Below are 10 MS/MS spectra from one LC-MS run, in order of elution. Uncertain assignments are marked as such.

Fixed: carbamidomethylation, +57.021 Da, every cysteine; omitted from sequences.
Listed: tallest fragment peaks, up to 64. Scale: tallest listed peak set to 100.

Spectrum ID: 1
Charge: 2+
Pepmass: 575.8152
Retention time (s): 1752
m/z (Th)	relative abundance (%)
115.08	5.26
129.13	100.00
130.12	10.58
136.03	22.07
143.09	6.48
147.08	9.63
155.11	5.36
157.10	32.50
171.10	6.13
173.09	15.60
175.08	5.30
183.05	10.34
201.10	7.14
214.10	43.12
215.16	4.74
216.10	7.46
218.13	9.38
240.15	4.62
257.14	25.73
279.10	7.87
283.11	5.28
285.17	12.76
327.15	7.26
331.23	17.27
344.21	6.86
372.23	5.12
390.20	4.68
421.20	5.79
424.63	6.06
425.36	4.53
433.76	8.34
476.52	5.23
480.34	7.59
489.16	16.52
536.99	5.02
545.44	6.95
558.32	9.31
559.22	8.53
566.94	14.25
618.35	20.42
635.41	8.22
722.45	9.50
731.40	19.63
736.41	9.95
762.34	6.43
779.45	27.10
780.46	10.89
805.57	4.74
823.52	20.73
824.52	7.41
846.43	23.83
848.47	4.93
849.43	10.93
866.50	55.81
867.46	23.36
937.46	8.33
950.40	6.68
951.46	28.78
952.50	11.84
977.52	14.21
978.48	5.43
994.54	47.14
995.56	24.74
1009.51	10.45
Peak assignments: a2 = 129.13, y1 = 147.08, b2 = 157.10, y2-NH3 = 201.10, b3 = 214.10, y2 = 218.13, a4 = 257.14, b4 = 285.17, y3 = 331.23, a5 = 344.21, b5 = 372.23, y7 2+ = 390.20, y8 2+ = 433.76, parent-H2O 2+ = 566.94, y5-NH3 = 618.35, y5 = 635.41, y6 = 722.45, y7-NH3 = 762.34, y7 = 779.45, y7 M+1 = 780.46, y8-H2O = 848.47, y8-NH3 = 849.43, y8 = 866.50, y8 M+1 = 867.46, y9 = 937.46, y10-NH3 = 977.52, y10-NH3 M+1 = 978.48, y10 = 994.54, y10 M+1 = 995.56
Best candidate: GVGASGSFR(+0.98)LAK
How sure: 85%
Other contenders: -
Modifications: citrullination on R9
Bonds covered: 9 of 11
Protein's organism: Homo sapiens
Precursor neutral mass: 1149.616 Da

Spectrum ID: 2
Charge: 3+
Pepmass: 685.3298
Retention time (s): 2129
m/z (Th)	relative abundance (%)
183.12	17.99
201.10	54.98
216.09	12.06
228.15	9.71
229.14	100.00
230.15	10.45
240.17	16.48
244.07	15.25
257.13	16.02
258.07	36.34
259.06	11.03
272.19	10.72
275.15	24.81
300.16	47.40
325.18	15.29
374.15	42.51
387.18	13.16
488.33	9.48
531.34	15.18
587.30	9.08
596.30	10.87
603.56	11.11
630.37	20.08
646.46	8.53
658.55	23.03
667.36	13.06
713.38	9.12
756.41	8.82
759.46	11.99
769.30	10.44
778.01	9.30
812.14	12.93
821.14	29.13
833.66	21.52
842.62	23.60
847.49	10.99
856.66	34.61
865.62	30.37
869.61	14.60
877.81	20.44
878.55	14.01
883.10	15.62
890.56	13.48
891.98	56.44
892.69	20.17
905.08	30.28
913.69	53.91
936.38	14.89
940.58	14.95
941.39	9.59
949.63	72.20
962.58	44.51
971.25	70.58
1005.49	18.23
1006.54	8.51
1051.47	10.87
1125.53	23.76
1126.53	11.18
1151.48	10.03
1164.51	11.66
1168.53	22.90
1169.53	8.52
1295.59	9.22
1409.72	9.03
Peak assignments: a2 = 201.10, b2 = 229.14, y2-H2O = 257.13, a3 = 272.19, y2 = 275.15, b3 = 300.16, y3 = 374.15, y4 = 531.34, y5 = 630.37, y6 = 759.46, y12 2+ = 778.01, y13 2+ = 842.62, y14 2+ = 877.81, y7 or b15 2+ = 890.56, y15 2+ = 913.69, y16 2+ = 971.25, y8 = 1005.49, y8 M+1 = 1006.54, y9-NH3 = 1151.48, b10 = 1164.51, y9 = 1168.53, y9 M+1 = 1169.53, b11 = 1295.59
Best candidate: IDAAEEEKYDMEVR(+0.98)VQK
How sure: 90%
Other contenders: -
Modifications: citrullination on R14
Bonds covered: 13 of 16
Protein's organism: Homo sapiens
Precursor neutral mass: 2052.968 Da

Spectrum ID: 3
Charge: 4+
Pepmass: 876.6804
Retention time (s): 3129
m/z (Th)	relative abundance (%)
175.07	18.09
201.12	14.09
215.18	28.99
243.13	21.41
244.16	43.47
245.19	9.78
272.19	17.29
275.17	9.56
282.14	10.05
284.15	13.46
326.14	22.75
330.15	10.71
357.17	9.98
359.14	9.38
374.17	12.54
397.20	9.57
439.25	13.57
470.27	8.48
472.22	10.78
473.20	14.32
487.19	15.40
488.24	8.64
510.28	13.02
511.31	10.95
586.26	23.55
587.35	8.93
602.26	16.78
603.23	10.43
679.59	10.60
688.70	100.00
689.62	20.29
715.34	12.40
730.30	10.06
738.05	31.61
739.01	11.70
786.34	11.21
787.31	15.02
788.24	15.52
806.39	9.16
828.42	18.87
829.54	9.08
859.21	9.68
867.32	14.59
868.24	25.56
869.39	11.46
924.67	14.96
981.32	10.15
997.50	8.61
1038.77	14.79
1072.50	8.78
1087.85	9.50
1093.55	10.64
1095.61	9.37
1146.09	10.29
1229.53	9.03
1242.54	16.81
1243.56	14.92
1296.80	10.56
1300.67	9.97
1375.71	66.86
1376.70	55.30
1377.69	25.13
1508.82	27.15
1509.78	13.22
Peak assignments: a2 = 215.18, b2 = 243.13, y2 = 284.15, y3 = 470.27, y12 2+ = 688.70, y13 2+ = 738.05, b8 or b16 2+ = 828.42, y9 = 1093.55, y19 2+ = 1095.61, y20 2+ = 1146.09, y12 = 1375.71, y12 M+1 = 1376.70, b29-H2O 2+ = 1508.82
Best candidate: IEPSSSQVAEGQTLDLN(+0.98)CVVPGQSHAQVTWHK
How sure: 60%
Other contenders: IEPSSSQVAEGQTLDLNCVVPGQSHAQVTWHK with an M+1 precursor 20%; IEPSSSQVAEGQTLDLNCVVPGQ(+0.98)SHAQVTWHK 10%
Protein's organism: Homo sapiens
Precursor neutral mass: 3502.692 Da

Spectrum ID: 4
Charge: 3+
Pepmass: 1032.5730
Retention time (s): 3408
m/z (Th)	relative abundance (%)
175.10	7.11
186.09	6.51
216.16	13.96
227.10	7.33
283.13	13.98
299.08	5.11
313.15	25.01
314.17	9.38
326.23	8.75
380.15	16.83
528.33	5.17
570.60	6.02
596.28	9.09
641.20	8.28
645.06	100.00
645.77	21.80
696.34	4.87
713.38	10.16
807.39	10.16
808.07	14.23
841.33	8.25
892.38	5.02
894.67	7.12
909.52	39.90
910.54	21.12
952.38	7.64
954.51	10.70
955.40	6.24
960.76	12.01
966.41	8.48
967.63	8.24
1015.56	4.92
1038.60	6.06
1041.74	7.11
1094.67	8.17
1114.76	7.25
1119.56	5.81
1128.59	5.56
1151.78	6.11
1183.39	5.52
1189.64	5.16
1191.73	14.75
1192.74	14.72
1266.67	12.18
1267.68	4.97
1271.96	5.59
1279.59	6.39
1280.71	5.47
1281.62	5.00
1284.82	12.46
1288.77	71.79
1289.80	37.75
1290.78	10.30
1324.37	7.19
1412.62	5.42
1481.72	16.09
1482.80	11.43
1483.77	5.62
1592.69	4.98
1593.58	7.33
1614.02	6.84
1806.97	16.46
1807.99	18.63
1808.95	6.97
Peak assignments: y1 = 175.10, b2 = 216.16, b3 = 313.15, b5 = 528.33, y11 2+ = 596.28, y12 2+ = 645.06, y6-NH3 = 696.34, y6 = 713.38, y15 2+ = 807.39, b8 = 841.33, y8 = 909.52, y8 M+1 = 910.54, b18 2+ = 952.38, y27 3+ = 960.76, y10 = 1094.67, y11 = 1191.73, y12 = 1288.77, y12 M+1 = 1289.80, b14 = 1481.72, b14 M+1 = 1482.80, y15 = 1614.02, b17 = 1806.97, b17 M+1 = 1807.99
Best candidate: SKPSKPSEPMLALDPIDPPGKPVPLNITR with an M+1 precursor
How sure: 85%
Other contenders: -
Modifications: none
Bonds covered: 11 of 28
Protein's organism: Homo sapiens
Precursor neutral mass: 3094.697 Da (M+1 peak)

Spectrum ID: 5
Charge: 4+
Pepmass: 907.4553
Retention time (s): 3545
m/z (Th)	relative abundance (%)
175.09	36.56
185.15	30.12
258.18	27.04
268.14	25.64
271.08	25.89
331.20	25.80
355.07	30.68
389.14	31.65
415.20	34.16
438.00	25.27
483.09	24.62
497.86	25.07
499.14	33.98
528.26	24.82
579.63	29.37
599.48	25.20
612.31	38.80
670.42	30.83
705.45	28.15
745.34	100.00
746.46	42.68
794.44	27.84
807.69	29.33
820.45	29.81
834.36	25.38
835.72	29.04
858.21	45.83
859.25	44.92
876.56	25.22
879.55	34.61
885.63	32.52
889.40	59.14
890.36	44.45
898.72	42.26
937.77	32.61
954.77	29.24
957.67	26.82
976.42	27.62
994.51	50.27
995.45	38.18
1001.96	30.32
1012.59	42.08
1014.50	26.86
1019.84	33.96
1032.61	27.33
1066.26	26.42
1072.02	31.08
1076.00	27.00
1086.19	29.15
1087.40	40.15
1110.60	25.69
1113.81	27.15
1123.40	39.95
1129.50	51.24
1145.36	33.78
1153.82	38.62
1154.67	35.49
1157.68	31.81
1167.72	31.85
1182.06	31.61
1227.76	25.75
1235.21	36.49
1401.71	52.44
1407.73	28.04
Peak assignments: y3 = 331.20, b9 2+ = 497.86, b4 = 499.14, b5 = 612.31, y7 = 745.34, y7 M+1 = 746.46, y17 2+ = 957.67, b9 = 994.51, b9 M+1 = 995.45, y21 2+ = 1153.82, y22 2+ = 1235.21, y13 = 1401.71, b12 = 1407.73
Best candidate: RGWVLGPNNYYSFASQQQKPEDTTIPSTELAK with an M+1 precursor
How sure: 85%
Other contenders: -
Modifications: none
Bonds covered: 10 of 31
Protein's organism: Homo sapiens
Precursor neutral mass: 3625.792 Da (M+1 peak)

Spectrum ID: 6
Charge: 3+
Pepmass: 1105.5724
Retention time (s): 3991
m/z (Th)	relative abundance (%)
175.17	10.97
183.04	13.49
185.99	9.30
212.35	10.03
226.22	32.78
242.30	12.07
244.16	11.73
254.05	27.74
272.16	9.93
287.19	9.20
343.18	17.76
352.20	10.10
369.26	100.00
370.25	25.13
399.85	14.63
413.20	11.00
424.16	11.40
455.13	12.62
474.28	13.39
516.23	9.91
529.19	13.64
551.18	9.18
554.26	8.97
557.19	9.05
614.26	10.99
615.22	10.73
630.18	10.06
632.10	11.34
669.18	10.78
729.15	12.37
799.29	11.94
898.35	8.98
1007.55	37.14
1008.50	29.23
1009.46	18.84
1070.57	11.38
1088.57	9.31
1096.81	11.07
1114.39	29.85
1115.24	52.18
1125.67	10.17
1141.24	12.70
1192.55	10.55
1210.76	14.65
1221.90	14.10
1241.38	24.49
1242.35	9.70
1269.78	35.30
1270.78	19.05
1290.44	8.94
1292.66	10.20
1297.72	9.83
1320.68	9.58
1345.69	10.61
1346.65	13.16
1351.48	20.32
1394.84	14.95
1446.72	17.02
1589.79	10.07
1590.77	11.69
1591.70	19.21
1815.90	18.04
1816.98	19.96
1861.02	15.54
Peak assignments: none made
Best candidate: none found
Precursor neutral mass: 3313.695 Da

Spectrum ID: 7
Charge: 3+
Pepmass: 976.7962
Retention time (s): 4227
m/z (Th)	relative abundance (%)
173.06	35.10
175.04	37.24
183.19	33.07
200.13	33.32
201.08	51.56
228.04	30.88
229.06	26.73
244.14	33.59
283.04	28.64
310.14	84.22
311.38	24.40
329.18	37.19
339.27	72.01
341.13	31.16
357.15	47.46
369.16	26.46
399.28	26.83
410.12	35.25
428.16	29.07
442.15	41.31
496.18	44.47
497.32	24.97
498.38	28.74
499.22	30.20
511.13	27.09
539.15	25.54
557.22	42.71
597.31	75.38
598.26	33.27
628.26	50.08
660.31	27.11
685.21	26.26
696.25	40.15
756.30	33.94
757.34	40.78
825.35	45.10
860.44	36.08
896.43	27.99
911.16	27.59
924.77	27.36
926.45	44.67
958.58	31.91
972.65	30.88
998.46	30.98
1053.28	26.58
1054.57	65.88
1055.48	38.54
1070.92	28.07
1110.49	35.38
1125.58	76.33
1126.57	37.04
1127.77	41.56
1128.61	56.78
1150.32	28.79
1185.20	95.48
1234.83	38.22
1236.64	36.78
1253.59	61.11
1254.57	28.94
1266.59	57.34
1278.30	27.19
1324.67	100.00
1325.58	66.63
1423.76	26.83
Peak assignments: a2 = 201.08, y2 = 310.14, a3 = 329.18, b3 = 357.15, b4 = 428.16, y3 = 496.18, b5-H2O = 539.15, b5 = 557.22, y4 = 597.31, y4 M+1 = 598.26, b6 = 628.26, b7 = 685.21, y5 = 696.25, b8 = 756.30, y6 = 825.35, b10-H2O = 896.43, y7 = 926.45, b11-NH3 or y17-H2O 2+ = 998.46, y8 = 1054.57, y8 M+1 = 1055.48, b12-H2O = 1110.49, y9 = 1125.58, y9 M+1 = 1126.57, b12 = 1128.61, y21 2+ = 1150.32, y10 = 1253.59, y10 M+1 = 1254.57, y11 = 1324.67, y11 M+1 = 1325.58, y12 = 1423.76
Best candidate: EVQAEAGASATLSCEVAQAQTEVTWYK with an M+1 precursor
How sure: 90%
Other contenders: -
Modifications: only the fixed ones
Bonds covered: 18 of 26
Protein's organism: Homo sapiens
Precursor neutral mass: 2927.367 Da (M+1 peak)

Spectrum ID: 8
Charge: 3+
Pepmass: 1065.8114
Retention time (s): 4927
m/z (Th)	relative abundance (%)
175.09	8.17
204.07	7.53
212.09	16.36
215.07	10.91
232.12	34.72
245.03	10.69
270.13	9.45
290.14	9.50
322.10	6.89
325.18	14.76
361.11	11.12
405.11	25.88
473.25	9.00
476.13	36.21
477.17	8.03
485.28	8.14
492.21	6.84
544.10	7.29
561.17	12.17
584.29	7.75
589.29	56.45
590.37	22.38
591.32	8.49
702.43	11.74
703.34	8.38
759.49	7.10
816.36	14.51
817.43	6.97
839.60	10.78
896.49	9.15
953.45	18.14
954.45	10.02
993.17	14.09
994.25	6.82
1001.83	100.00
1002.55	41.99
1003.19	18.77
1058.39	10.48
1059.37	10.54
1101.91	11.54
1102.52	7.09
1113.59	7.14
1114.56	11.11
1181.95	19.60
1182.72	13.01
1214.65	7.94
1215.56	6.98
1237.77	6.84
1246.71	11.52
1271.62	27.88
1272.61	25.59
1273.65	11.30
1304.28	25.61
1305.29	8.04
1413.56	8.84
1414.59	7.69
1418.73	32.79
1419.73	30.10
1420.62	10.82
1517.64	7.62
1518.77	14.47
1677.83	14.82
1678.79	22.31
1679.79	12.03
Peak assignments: y1 = 175.09, a2 = 204.07, b2-NH3 = 215.07, b2 = 232.12, y2 = 322.10, b3 = 361.11, b4 = 476.13, b4 M+1 = 477.17, y4 = 492.21, y5 or b5 = 589.29, y6 = 702.43, b13 2+ = 759.49, b14 2+ = 839.60, y15 2+ = 896.49, y16 2+ or b16-H2O 2+ = 953.45, y17-H2O 2+ or b8 = 993.17, y17 2+ = 1001.83, y18 2+ = 1058.39, y19 2+ = 1101.91, y9 = 1114.56, y20 2+ or b20-NH3 2+ = 1181.95, y21-H2O 2+ = 1237.77, y21 2+ = 1246.71, y11 = 1272.61, y11 M+1 = 1273.65, y22 2+ or b22 2+ = 1304.28, y12 = 1419.73, y12 M+1 = 1420.62, b13 = 1517.64, y13 = 1518.77, y14 = 1678.79, y14 M+1 = 1679.79
Best candidate: ACEDIDECSLPNICVFGTCHN(+0.98)LPGLFR
How sure: 65%
Other contenders: ACEDIDECSLPN(+0.98)ICVFGTCHNLPGLFR 15%
Positional isomers that this scan does not fully resolve.
Protein's organism: Homo sapiens
Precursor neutral mass: 3194.412 Da

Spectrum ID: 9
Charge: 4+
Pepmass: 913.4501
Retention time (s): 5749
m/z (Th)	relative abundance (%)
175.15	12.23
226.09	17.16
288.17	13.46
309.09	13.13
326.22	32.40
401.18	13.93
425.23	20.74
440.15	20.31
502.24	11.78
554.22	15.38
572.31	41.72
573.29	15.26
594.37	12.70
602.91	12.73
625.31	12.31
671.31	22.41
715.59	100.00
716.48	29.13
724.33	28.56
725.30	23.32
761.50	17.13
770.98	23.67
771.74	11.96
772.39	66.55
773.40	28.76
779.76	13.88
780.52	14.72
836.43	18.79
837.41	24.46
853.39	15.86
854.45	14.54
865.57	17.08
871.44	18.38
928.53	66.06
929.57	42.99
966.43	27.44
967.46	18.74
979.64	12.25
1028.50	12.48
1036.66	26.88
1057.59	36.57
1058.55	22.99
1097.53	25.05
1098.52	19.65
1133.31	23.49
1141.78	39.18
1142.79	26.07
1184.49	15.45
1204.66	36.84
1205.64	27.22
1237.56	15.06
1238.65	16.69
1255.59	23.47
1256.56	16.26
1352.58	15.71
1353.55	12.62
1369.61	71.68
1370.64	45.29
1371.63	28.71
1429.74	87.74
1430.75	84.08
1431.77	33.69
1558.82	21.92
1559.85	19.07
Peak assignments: y1 = 175.15, y2 = 288.17, y3 = 425.23, y4-H2O = 554.22, y4 = 572.31, y4 M+1 = 573.29, y10 2+ = 602.91, b6 = 625.31, y5 = 671.31, y13 2+ = 715.59, b7 = 724.33, y21 3+ = 761.50, y6 = 772.39, y6 M+1 = 773.40, y15 2+ = 836.43, b8 = 837.41, y7-H2O = 853.39, y7 = 871.44, y8 = 928.53, y8 M+1 = 929.57, b9 = 966.43, b9 M+1 = 967.46, y19 2+ = 1036.66, y9 = 1057.59, y9 M+1 = 1058.55, b10 = 1097.53, b10 M+1 = 1098.52, y21 2+ = 1141.78, b11 = 1184.49, y10 = 1204.66, y10 M+1 = 1205.64, b12-H2O = 1237.56, b12 = 1255.59, b12 M+1 = 1256.56, b13-NH3 = 1352.58, b13-NH3 M+1 = 1353.55, b13 = 1369.61, b13 M+1 = 1370.64, y13 = 1429.74, y13 M+1 = 1430.75, y14 = 1558.82, y14 M+1 = 1559.85
Best candidate: GMN(+0.98)ALHVLEMSANPLDNNGIEPGAFEGVTVFHIR
How sure: 90%
Other contenders: -
Modifications: deamidation on N3
Bonds covered: 22 of 33
Protein's organism: Homo sapiens
Precursor neutral mass: 3649.771 Da

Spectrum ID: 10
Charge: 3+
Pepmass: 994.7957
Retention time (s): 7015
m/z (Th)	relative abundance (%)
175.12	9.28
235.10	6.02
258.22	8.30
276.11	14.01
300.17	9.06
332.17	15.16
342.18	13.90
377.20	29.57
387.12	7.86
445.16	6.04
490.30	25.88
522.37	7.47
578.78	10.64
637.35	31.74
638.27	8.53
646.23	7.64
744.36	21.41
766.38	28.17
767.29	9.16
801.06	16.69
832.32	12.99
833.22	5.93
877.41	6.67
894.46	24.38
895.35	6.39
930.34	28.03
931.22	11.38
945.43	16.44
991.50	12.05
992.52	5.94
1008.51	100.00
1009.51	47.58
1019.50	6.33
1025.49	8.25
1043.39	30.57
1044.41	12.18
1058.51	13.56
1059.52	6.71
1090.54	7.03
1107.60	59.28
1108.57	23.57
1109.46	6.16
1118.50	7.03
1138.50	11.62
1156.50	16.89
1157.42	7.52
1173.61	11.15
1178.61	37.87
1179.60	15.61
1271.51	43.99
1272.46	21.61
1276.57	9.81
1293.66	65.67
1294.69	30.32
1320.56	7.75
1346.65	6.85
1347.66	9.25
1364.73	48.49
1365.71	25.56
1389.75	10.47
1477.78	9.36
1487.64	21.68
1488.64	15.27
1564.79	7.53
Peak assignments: y1 = 175.12, y2-H2O = 258.22, y2 = 276.11, y3 = 377.20, y4 = 490.30, b10 2+ = 522.37, b11 2+ = 578.78, y5 = 637.35, y5 M+1 = 638.27, b7-H3PO4 = 646.23, b7 or b14-H2O 2+ = 744.36, y6 = 766.38, y6 M+1 = 767.29, b15-H2O 2+ = 801.06, b9-H3PO4 = 832.32, b9-H3PO4 M+1 = 833.22, y7-NH3 = 877.41, y7 = 894.46, y7 M+1 = 895.35, b9 = 930.34, b9 M+1 = 931.22, b10-H3PO4 = 945.43, y8-NH3 = 991.50, y8-NH3 M+1 = 992.52, y8 = 1008.51, y8 M+1 = 1009.51, b10-H2O = 1025.49, b10 = 1043.39, b10 M+1 = 1044.41, b11-H3PO4 = 1058.51, b11-H3PO4 M+1 = 1059.52, y9-NH3 = 1090.54, y9 = 1107.60, y9 M+1 = 1108.57, b11-H2O = 1138.50, b11 = 1156.50, b11 M+1 = 1157.42, b22 2+ or b12-H3PO4 = 1173.61, y10 = 1178.61, y10 M+1 = 1179.60, b12 = 1271.51, b12 M+1 = 1272.46, y11-NH3 = 1276.57, y11 = 1293.66, y11 M+1 = 1294.69, b13-H3PO4 = 1320.56, y12-H2O = 1346.65, y12-NH3 = 1347.66, y12 = 1364.73, y12 M+1 = 1365.71, y13 = 1477.78, b14-H2O = 1487.64, b14-H2O M+1 = 1488.64, y14 = 1564.79
Best candidate: T(+79.97)PSSYGAGELLDFSLADAVNQEFLTTR
How sure: 50%
Other contenders: TPS(+79.97)SYGAGELLDFSLADAVNQEFLTTR 25%; TPSS(+79.97)YGAGELLDFSLADAVNQEFLTTR 20%
Positional isomers that this scan does not fully resolve.
Protein's organism: Homo sapiens
Precursor neutral mass: 2981.365 Da

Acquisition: Source species: Homo sapiens. Cryosections lysed in SDS buffer with sonication, reduced (TCEP), alkylated (IAA), S-Trap trypsin digestion; nano-LC C18 120 min gradient, DIA acquisition on Orbitrap with iRT standards; MaxQuant library-based LFQ. Sample details: material: skeletal muscle biopsy; clinical group: healthy (no neuromuscular disorder); extract: whole tissue protein lysate, tryptic digest. Protease for the digest: trypsin. Spectra from Orbitrap Fusion Lumos, fragmentation method HCD. Fragments were measured at unit resolution, so match them within 0.5 m/z.